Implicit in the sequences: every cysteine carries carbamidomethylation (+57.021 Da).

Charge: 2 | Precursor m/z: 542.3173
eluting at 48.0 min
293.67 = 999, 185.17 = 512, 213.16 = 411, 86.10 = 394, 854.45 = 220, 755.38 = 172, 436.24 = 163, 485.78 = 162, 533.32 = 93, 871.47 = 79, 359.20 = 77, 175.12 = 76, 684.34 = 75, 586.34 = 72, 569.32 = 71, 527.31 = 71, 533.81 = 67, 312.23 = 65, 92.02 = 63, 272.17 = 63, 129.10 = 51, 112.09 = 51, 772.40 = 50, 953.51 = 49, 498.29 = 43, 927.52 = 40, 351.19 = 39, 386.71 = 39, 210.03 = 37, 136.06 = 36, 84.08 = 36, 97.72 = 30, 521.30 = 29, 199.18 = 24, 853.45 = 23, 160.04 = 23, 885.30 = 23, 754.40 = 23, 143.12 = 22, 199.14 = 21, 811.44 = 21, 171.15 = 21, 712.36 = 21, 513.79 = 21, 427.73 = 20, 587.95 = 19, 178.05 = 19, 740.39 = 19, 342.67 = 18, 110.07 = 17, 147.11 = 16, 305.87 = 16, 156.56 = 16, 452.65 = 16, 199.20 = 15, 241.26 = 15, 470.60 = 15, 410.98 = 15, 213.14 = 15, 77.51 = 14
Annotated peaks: 175.12 y1 +R; 272.17 y2 +P; 359.20 y3 +S; 586.34 y5 +AR; 293.67 y5(2+); 351.19 y6(2+) +D; 772.40 y7 +A; 386.71 y7(2+); 871.47 y8 +V; 436.24 y8(2+); 485.78 y9(2+) +V; 213.16 b2 +IV; 312.23 b3 +V; 498.29 b5 +AD; 569.32 y5-NH3; 684.34 y6-NH3; 342.67 y6-NH3(2+); 754.40 y7-H2O; 755.38 y7-NH3; 854.45 y8-NH3; 427.73 y8-NH3(2+); 953.51 y9-NH3; 185.17 a2; 533.32 p-H2O(2+); 533.81 p-NH3(2+); 171.15 internal-VV-CO; 199.14 internal-VV; 86.10 imm(L/I); 112.09 imm(R-NH3)
Best hit: IVVADARSPR
Match probability: 0.99
Modifications: none | Molecular formula: C46H82N16O14 | Precursor error: +0.4 ppm | Bond coverage: 8 of 9 | Protein match: Small ribosomal subunit protein bS16 (rpsP, P66439) | Residues: 20-29 | Taxon: Staphylococcus aureus | Observed mass: 1082.620 Da | Residues the ladder does not order: A6-R7

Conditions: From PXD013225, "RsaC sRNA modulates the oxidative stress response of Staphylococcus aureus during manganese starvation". The specimen is from Staphylococcus aureus. Experimental condition: material: cytoplasmic proteins; method: label-free nanoLC-MS/MS. Protein digestion was performed with trypsin.